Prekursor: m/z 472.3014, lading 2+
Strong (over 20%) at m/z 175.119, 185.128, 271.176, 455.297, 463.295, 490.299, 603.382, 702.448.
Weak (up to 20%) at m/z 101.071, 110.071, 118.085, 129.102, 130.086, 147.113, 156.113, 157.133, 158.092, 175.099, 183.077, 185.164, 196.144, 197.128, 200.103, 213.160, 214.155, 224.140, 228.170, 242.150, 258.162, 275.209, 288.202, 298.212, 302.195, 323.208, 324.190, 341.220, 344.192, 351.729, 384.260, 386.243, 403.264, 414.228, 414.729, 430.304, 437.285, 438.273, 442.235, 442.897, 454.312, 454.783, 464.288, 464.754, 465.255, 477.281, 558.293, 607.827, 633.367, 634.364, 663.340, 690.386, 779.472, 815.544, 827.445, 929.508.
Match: QLVLSQKK - 99%
Formula: C42H78N12O12; Explained intensity: 35%; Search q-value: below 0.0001; From protein: DUF58 domain-containing protein (Amuc_1780, B2UMP2); Protein positions: 170-177; Species: Akkermansia muciniphila; Precursor neutral mass: 942.588 Da
Identified fragments:
a1: 101.071
y1-18: 129.102
y1-17: 130.086
y1: 147.113
a2: 214.155
b2-18: 224.140
b2: 242.150
y2: 275.209
y5^2+: 302.195
b3-18: 323.208
b3-17: 324.190
b3: 341.220
SQK internal: 344.192
y6^2+: 351.729
y3-17: 386.243
y3: 403.264
prec-18^2+: 463.295
y4: 490.299
y5: 603.382
y6: 702.448
b7-18: 779.472

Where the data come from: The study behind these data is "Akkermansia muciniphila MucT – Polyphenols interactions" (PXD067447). The sample analysed here came from Akkermansia muciniphila ATCC BAA-835. Sample conditions: strain: MucT (ATCC BAA-835); material: cells; medium: basal medium; treatment: vehicle control; time: 21 h. Proteolytic enzyme: trypsin. Instrument = Orbitrap Exploris 480; fragmentation = HCD.